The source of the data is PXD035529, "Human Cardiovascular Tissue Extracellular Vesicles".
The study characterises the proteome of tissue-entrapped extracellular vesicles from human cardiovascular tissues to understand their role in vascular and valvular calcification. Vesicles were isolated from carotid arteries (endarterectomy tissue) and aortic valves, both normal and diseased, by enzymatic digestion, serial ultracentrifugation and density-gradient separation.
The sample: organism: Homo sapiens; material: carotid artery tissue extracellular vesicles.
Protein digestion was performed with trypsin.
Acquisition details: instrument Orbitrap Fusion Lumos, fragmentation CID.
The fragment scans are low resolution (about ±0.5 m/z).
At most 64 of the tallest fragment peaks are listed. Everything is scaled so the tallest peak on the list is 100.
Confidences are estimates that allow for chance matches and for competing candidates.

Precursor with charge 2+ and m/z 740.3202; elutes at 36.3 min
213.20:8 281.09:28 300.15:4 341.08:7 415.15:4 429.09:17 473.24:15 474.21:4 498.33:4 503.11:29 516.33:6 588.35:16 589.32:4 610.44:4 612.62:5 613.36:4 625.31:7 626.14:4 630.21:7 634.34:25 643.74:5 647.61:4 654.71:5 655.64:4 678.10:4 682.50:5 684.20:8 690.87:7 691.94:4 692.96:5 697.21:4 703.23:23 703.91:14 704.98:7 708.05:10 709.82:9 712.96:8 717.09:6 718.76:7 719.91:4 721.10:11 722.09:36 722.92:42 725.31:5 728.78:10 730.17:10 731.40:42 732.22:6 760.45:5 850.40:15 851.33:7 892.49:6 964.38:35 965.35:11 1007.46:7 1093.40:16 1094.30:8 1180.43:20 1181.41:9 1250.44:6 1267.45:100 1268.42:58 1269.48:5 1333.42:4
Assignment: LVSSENFDDYM[+31.9898]K
Confidence in the match: high, 90%
Modifications: dioxidation on M11; Precursor mass error: +1.6 ppm; Matched intensity: 58%; Cleavages seen: 10 of 11; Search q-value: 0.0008; Measured neutral mass: 1478.626 Da
Matched peaks: 213.20 b_2; 300.15 b_3; 473.24 y_3; 474.21 y_3 isotope; 498.33 b_5-H2O; 516.33 b_5; 588.35 y_4; 589.32 y_4 isotope; 613.36 b_6-NH3; 630.21 b_6; 634.34 y_10++; 684.20 y_11++; 703.23 y_5; 731.40 parent-H2O++; 760.45 b_7-NH3; 850.40 y_6; 851.33 y_6 isotope; 892.49 b_8; 964.38 y_7; 965.35 y_7 isotope; 1007.46 b_9; 1093.40 y_8; 1094.30 y_8 isotope; 1180.43 y_9; 1181.41 y_9 isotope; 1250.44 y_10-NH3; 1267.45 y_10; 1268.42 y_10 isotope; 1333.42 b_11